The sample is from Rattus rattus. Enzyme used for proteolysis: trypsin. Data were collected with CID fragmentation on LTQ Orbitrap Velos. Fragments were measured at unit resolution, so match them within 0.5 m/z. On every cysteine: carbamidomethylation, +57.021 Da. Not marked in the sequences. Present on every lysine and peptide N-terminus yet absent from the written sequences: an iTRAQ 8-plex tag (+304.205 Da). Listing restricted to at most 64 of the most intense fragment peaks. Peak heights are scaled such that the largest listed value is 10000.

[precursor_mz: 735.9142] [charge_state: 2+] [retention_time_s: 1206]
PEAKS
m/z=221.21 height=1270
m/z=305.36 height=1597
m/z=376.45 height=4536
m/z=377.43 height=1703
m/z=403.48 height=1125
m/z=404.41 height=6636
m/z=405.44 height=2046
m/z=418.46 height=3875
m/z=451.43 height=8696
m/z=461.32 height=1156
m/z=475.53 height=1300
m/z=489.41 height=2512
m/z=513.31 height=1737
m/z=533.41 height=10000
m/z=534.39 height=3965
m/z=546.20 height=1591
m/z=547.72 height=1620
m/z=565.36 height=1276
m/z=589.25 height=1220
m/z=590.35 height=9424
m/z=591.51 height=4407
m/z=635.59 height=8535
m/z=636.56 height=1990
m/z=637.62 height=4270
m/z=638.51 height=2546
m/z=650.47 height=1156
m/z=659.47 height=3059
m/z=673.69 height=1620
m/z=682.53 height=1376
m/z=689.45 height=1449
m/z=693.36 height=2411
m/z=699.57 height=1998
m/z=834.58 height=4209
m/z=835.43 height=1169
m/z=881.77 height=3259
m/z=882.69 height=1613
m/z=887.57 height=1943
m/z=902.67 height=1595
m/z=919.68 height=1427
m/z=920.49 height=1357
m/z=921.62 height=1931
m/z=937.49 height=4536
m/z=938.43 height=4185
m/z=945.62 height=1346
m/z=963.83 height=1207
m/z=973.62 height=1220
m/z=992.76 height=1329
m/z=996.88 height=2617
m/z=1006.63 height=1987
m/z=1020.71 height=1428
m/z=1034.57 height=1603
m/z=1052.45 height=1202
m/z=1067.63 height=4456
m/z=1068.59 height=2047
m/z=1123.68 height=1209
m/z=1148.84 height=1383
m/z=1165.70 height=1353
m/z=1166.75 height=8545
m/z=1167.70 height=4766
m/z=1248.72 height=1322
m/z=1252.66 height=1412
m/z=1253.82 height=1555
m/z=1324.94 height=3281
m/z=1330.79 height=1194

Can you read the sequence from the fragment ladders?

The neutral mass is 1469.814 Da for the 2+ precursor at m/z 735.9142.

Start at 19.018 (water plus a proton) and follow the y series from the C-terminus:
y1 451.43: +432.41 = K(+304.21)
y(n) 637.62: +186.19 = possibly W, or A + D, or E + G, or S + V (order not shown)
y(n) 881.77: +244.15 = possibly D + E, or F + P, or L/I + M, or M(+15.99) + P (order not shown)
y(n) 996.88: +115.11 = D
y(n) 1067.63: +70.75 = A
Step from the final y ion to the whole peptide (MH+): 403.19 = V with the terminal +304.21

The b ladder begins at 1.007 (a proton) and is read from the N-terminus:
b1 404.41: +403.40 = V with the terminal +304.21
b2 475.53: +71.12 = A
b3 590.35: +114.82 = D
b5 834.58: +244.23 = possibly D + E, or F + P, or L/I + M, or M(+15.99) + P (order not shown)
b6 921.62: +87.04 = S
b7 1020.71: +99.09 = V
Subtracting water and the last b ion from MH+: 432.10 = K(+304.21)

These steps get as far as VAD(244.23 Da)SVK, leaving the gaps open.

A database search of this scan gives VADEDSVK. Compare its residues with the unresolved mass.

ED accounts for the 244.23 gap (calc. 244.070).
Peptide mass: 1469.819 Da (calculated).

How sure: secure, 99%
Peaks accounted for:
y_1+: 451.43
y_3+: 637.62
y_5+: 881.77
y_6+: 996.88
y_7+: 1067.63
b_1+: 404.41
b_2+: 475.53
b_3+: 590.35
b_5+: 834.58
b_6+: 921.62
b_7+: 1020.71
a_1+: 376.45
b_1+ 13C: 405.44
b_3+ 13C: 591.51
b_5+ 13C: 835.43
y_5+ 13C: 882.69
y_7+ 13C: 1068.59